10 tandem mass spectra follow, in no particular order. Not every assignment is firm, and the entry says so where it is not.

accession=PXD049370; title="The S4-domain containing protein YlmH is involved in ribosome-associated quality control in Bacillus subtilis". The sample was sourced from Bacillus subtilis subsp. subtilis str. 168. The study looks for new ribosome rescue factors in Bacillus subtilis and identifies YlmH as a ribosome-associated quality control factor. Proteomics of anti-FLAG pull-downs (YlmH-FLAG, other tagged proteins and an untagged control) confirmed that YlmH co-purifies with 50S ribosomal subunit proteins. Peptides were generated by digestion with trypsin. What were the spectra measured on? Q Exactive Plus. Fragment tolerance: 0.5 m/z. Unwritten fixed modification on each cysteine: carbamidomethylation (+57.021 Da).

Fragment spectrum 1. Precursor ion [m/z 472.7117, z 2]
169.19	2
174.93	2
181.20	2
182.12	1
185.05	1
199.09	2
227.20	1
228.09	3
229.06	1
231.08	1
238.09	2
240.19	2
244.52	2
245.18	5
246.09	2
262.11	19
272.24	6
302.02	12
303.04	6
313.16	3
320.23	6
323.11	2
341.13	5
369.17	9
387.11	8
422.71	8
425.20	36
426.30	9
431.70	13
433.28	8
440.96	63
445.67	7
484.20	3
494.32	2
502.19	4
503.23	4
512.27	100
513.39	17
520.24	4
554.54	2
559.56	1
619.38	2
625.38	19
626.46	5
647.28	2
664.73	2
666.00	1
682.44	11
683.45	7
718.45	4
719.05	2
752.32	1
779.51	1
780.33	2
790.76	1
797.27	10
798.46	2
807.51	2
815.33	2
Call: M[Oxidation]N[Deamidated]GLSYSR (confidence 0.99)
Molecular formula: C38H61N11O15S
Source protein: Large ribosomal subunit protein bL20 (rplT, P55873)
Position in protein: 71-78
Precursor neutral mass: 943.409 Da
Assignments: 512.27 = y4, 425.20 = y3, 625.38 = y5, 262.11 = y2, 513.39 = y4 13C, 302.02 = b3-H2O, 682.44 = y6, 797.27 = y7, 426.30 = y3 13C, 433.28 = b4, 320.23 = b3, 626.46 = y5 13C, 503.23 = b5-NH3, 502.19 = b5-H2O, 520.24 = b5, 798.46 = y7 13C, 494.32 = y4-H2O

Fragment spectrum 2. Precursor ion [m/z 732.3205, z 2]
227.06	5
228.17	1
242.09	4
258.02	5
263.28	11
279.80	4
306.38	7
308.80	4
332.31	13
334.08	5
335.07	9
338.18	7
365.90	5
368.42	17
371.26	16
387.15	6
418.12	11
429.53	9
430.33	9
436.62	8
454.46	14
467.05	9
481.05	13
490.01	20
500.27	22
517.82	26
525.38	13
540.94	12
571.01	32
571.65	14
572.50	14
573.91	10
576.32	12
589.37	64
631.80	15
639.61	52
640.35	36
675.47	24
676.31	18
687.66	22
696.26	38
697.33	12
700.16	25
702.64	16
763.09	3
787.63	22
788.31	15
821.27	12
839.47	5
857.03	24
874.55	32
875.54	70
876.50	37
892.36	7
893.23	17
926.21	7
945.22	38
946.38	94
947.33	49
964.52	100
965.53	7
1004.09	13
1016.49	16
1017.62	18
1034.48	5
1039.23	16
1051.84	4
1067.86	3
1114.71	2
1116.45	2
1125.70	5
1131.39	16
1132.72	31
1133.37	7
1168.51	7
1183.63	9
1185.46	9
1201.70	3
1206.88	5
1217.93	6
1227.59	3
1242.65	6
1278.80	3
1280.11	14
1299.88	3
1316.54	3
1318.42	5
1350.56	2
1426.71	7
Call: LAM[Oxidation]DAASSEFYN[Deamidated]K (confidence 0.95)
Molecular formula: C63H94N14O24S
Source protein: Enolase (eno, P37869)
Position in protein: 239-251
Precursor neutral mass: 1462.626 Da
Assignments: 946.38 = y8, 875.54 = y7, 589.37 = b6, 947.33 = y8 13C, 876.50 = y7 13C, 640.35 = y11 2+, 874.55 = b9-H2O, 1132.72 = y10, 500.27 = b5-H2O, 1017.62 = y9, 788.31 = y6, 332.31 = b3, 892.36 = b9, 1114.71 = y10-H2O, 1350.56 = y12

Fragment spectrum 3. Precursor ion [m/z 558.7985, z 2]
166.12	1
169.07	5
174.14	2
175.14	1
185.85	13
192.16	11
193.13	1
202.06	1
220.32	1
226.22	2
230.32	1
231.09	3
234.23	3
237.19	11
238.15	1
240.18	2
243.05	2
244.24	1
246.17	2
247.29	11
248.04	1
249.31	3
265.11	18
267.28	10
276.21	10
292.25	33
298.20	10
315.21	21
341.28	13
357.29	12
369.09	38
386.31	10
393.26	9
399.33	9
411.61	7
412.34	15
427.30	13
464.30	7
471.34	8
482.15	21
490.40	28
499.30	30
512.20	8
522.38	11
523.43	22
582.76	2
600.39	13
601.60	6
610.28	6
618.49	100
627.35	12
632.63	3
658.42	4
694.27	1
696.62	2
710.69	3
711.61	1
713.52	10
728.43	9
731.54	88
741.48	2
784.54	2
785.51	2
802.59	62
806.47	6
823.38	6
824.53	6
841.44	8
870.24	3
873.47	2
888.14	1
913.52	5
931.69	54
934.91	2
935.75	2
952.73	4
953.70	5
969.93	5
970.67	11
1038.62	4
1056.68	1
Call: ANQ[Deamidated]AIQTLEK (confidence 0.99)
Molecular formula: C47H81N13O18
Source protein: DNA integrity scanning protein DisA (disA, P37573)
Position in protein: 156-165
Precursor neutral mass: 1115.582 Da
Assignments: 618.49 = y5, 731.54 = y6, 802.59 = y7, 931.69 = y8, 499.30 = b5, 490.40 = y4, 523.43 = y9 2+, 315.21 = b3, 600.39 = y5-H2O, 627.35 = b6, 357.29 = y6-H2O 2+, 970.67 = b9, 713.52 = y6-H2O, 298.20 = b3-NH3, 386.31 = b4, 276.21 = y2, 728.43 = b7, 471.34 = a5, 841.44 = b8, 953.70 = b9-NH3, 169.07 = b2-NH3, 913.52 = y8-H2O, 784.54 = y7-H2O

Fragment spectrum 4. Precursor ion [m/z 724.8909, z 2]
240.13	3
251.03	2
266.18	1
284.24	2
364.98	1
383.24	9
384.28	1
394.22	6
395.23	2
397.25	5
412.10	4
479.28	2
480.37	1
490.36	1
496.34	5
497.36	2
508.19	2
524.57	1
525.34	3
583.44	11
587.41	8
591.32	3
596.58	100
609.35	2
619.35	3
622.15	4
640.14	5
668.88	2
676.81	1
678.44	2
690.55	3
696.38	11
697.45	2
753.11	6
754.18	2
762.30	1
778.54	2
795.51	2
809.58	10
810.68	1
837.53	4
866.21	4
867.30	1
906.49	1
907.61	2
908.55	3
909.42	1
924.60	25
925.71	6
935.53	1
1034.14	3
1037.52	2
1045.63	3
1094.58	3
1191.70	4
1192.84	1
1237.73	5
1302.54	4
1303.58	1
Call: [Formyl]-NDPGIDILSVIHK (confidence 0.85)
Molecular formula: C64H105N17O21
Source protein: Ribonuclease R (rnr, O32231)
Position in protein: 206-218
Precursor neutral mass: 1447.767 Da
Assignments: 596.58 = y11 2+, 924.60 = y8, 696.38 = y6, 583.44 = y5, 809.58 = y7, 587.41 = y11-H2O 2+, 925.71 = y8 13C, 394.22 = b4-H2O, 496.34 = y4, 397.25 = y3, 640.14 = b6, 1302.54 = b12, 412.10 = b4, 622.15 = b6-H2O, 1191.70 = y11, 525.34 = b5, 240.13 = b2-H2O, 1094.58 = y10, 284.24 = y2, 697.45 = y6 13C, 497.36 = y4 13C, 1192.84 = y11 13C, 810.68 = y7 13C, 1303.58 = b12 13C

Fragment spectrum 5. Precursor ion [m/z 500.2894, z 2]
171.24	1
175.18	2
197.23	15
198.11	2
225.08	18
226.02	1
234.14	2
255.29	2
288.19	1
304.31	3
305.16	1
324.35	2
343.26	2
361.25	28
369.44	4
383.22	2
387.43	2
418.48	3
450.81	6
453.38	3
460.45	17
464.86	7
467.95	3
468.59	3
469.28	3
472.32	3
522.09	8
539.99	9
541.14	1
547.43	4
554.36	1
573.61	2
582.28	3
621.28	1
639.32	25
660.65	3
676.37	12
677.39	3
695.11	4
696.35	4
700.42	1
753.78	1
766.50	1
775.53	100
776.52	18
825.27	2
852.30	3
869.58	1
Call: [Delta:H(2)C(2)]-VVVEEIASK (confidence 0.50)
Precursor neutral mass: 998.564 Da
Assignments: 775.53 = y7, 225.08 = b2, 776.52 = y7 13C, 197.23 = a2, 676.37 = y6, 547.43 = y5, 453.38 = b4, 418.48 = y4, 582.28 = b5, 324.35 = b3, 766.50 = b7

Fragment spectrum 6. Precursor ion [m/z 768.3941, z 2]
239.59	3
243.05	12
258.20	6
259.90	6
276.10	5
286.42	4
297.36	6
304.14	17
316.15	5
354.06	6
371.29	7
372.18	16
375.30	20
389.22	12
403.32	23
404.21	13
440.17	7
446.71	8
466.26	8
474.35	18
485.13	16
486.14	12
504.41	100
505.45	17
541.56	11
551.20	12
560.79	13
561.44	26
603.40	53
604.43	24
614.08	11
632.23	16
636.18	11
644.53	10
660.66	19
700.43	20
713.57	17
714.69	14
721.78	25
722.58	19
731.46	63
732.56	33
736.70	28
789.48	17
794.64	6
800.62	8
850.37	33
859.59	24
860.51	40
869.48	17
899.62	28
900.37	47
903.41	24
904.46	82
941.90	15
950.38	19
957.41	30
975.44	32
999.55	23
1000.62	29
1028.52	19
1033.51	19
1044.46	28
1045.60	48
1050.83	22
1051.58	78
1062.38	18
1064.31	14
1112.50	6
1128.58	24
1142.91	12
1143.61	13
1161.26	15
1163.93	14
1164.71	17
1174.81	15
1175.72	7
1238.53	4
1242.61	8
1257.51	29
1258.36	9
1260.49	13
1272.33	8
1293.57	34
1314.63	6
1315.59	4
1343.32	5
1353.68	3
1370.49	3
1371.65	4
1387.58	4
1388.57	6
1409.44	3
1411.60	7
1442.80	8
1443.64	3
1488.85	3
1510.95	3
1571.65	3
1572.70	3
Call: LEELFDEVSVVQ[Deamidated]K (confidence 0.99)
Molecular formula: C69H110N14O25
Source protein: Uncharacterized protein YbxB (ybxB, P37872)
Position in protein: 177-189
Precursor neutral mass: 1534.774 Da
Assignments: 904.46 = y8, 1051.58 = y9, 1293.57 = y11, 975.44 = b8, 957.41 = b8-H2O, 1044.46 = b9-H2O, 561.44 = y5, 375.30 = y3, 1033.51 = y9-H2O, 1062.38 = b9, 474.35 = y4, 789.48 = y7, 1164.71 = y10, 632.23 = b5, 372.18 = b3, 485.13 = b4, 1260.49 = b11, 1143.61 = b10-H2O, 243.05 = b2, 1242.61 = b11-H2O, 258.20 = y2-H2O, 354.06 = b3-H2O, 276.10 = y2, 1371.65 = b12-H2O

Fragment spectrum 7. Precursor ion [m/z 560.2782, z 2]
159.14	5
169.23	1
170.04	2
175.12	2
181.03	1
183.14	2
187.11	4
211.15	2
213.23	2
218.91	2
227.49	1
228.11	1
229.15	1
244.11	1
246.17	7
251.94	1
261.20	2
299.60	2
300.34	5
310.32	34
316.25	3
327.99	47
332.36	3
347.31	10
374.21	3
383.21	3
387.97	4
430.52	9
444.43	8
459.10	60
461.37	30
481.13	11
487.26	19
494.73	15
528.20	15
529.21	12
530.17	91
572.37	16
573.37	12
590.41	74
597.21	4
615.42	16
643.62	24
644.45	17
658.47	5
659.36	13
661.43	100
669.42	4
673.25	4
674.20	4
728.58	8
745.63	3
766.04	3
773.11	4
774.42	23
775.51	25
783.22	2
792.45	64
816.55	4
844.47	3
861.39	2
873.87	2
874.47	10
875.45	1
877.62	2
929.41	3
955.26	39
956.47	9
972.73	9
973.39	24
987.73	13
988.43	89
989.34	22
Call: [Formyl]-LWMAENTVK (confidence 0.90)
Molecular formula: C50H78N12O15S
Source protein: Putative TrmH family tRNA/rRNA methyltransferase YacO (yacO, Q06753)
Position in protein: 27-35
Precursor neutral mass: 1118.542 Da
Assignments: 661.43 = y6, 530.17 = b4, 590.41 = y5, 792.45 = y7, 459.10 = b3, 310.32 = b2-H2O, 461.37 = y4, 775.51 = y7-NH3, 973.39 = b8, 774.42 = y7-H2O, 572.37 = y5-H2O, 659.36 = b5, 874.47 = b7, 347.31 = y3, 246.17 = y2, 300.34 = a2, 159.14 = Imm-W, 875.45 = b7 13C

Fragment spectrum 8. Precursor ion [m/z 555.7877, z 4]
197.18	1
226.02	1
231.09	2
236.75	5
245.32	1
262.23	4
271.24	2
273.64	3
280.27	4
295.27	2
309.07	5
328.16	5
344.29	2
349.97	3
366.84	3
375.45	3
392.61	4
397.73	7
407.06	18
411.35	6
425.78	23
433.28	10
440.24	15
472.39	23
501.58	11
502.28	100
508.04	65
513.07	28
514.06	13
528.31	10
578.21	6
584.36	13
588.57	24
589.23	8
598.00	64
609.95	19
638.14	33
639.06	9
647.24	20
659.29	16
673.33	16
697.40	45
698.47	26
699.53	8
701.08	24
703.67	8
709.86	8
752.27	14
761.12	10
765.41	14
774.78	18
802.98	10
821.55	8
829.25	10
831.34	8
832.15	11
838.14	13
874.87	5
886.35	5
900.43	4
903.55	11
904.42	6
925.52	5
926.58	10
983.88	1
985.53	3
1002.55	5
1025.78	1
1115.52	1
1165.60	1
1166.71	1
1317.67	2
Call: [Delta:H(2)C(2)]-LGVHIADVSHYVTENSPIDK (confidence 0.80)
Precursor neutral mass: 2219.122 Da
Assignments: 701.08 = b13-H2O 2+, 472.39 = y4, 609.95 = b11 2+, 407.06 = b11 3+, 774.78 = b14 2+, 659.29 = b12 2+, 673.33 = y6, 440.24 = b12 3+, 765.41 = b14-H2O 2+, 838.14 = y15 2+, 903.55 = y8, 433.28 = b4, 528.31 = b10 2+ or b5-H2O, 831.34 = b8 or b15 2+, 709.86 = b13 2+, 904.42 = y8 13C, 236.75 = y4 2+, 874.87 = b16 2+, 1002.55 = y9, 900.43 = b9-H2O, 262.23 = y2, 280.27 = y5 2+, 366.84 = b7 2+, 273.64 = b5 2+, 375.45 = y3, 985.53 = y9-NH3, 1317.67 = b12, 1165.60 = y10, 197.18 = b2

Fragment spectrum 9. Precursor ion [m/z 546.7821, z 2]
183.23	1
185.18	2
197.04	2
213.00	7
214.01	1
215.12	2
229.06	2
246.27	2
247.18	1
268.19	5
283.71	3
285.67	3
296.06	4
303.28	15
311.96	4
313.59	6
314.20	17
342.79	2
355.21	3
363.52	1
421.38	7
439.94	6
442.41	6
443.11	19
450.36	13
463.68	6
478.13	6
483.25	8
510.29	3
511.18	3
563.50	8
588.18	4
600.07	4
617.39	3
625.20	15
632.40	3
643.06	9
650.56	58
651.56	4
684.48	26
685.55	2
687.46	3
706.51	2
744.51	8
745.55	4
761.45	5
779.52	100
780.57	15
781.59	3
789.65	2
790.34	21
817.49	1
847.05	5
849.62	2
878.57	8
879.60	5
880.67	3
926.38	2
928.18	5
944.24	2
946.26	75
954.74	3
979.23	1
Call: [Formyl]-DAVESIFGVK (confidence 0.85)
Molecular formula: C49H77N11O17
Source protein: Large ribosomal subunit protein uL23 (rplW, P42924)
Position in protein: 41-50
Precursor neutral mass: 1091.550 Da
Assignments: 779.52 = y7, 946.26 = b9, 650.56 = y6, 790.34 = b7, 443.11 = b4, 314.20 = b3, 303.28 = y3, 625.20 = b6-H2O, 780.57 = y7 13C, 450.36 = y4, 643.06 = b6, 878.57 = y8, 563.50 = y5, 439.94 = y8 2+, 879.60 = y8 13C, 761.45 = y7-H2O, 296.06 = b3-H2O, 651.56 = y6 13C, 632.40 = y6-H2O, 197.04 = b2-H2O, 215.12 = b2, 246.27 = y2

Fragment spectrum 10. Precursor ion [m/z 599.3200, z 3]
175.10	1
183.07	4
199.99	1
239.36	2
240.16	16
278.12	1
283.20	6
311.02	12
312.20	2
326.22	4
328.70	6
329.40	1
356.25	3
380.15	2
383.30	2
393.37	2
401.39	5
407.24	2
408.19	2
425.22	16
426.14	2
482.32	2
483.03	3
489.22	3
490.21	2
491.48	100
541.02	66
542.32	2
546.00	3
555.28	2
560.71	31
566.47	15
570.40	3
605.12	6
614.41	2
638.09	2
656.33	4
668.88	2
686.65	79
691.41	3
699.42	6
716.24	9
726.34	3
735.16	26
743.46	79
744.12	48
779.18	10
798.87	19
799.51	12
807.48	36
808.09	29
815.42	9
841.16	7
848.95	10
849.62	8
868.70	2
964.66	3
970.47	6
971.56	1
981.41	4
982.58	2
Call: [Delta:H(2)C(2)]-VGGANYQVPVEVRPER (confidence 0.85)
Source protein: Small ribosomal subunit protein uS7 (rpsG, P21469)
Position in protein: 80-95
Precursor neutral mass: 1794.938 Da
Assignments: 491.48 = y8 2+, 686.65 = y11 2+, 743.46 = y12 2+, 541.02 = y9 2+, 807.48 = y14 2+, 798.87 = y14-NH3 2+ or y14-H2O 2+, 425.22 = b5, 240.16 = b3, 779.18 = y13 2+, 815.42 = b8, 716.24 = b7, 328.70 = y5 2+, 283.20 = a4, 981.41 = y8, 183.07 = b2, 656.33 = y5, 482.32 = y8-H2O 2+, 393.37 = y6 2+, 982.58 = y8 13C, 426.14 = b5 13C, 175.10 = y1